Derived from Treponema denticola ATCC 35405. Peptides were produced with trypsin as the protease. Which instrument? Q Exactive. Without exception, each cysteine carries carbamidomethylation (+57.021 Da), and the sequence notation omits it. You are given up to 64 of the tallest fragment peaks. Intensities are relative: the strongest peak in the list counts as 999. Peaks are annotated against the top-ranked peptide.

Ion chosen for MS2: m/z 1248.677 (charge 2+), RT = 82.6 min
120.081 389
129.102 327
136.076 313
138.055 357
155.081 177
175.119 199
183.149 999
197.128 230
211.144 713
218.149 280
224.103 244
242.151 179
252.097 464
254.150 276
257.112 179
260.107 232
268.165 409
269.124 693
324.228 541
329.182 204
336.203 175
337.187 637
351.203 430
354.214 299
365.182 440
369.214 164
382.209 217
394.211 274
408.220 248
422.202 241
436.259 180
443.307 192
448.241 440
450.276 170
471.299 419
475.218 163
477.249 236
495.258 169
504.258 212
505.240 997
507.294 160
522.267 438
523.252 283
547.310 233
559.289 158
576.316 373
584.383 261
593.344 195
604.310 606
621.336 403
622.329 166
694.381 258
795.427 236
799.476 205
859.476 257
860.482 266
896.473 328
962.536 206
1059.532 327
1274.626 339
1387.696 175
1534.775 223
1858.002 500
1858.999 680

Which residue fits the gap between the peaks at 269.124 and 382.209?
The match is leucine or isoleucine (L/I): gap 113.085, residue mass 113.084.

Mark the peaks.
| m/z | ion |
|---|---|
| 218.149 | y2 |
| 448.241 | y4 |
| 547.310 | y5 |
| 694.381 | y6 |
| 795.427 | y7 |
| 896.473 | y8 |
| 1059.532 | y9 |
| 1274.626 | y11 |
| 1387.696 | y12 |
| 1534.775 | y13 |
| 1858.002 | y16 |
| 269.124 | b3 |
| 382.209 | b4 |
| 129.102 | y1-H2O |
| 329.182 | y3-H2O |
| 252.097 | b3-NH3 |
| 365.182 | b4-NH3 |
| 422.202 | b5-NH3 |
| 522.267 | b6-H2O |
| 523.252 | b6-NH3 |
| 621.336 | b7-H2O |
| 354.214 | a4 |
| 268.165 | int(GPI) |
| 324.228 | int(PLL) |
| 369.214 | int(PIGT) |
| 471.299 | int(PLLF) |
| 584.383 | int(PLLFL) |
| 120.081 | imm. F |
| 136.076 | imm. Y |
| 1858.999 | y16 isotope |

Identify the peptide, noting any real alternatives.
NGPIGTVPLLFLSQYTTFVTEAK - 99%

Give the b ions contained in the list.
b3 and b4.

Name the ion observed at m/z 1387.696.
mz=1387.696; ion=y12; description=the last 12 residues (LSQYTTFVTEAK), charge 1+

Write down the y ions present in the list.
y2, y4, y5, y6, y7, y8, y9, y11, y12, y13 and y16.

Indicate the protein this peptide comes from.
Replicative DNA helicase (dnaB, Q73M48), residues 421 to 443.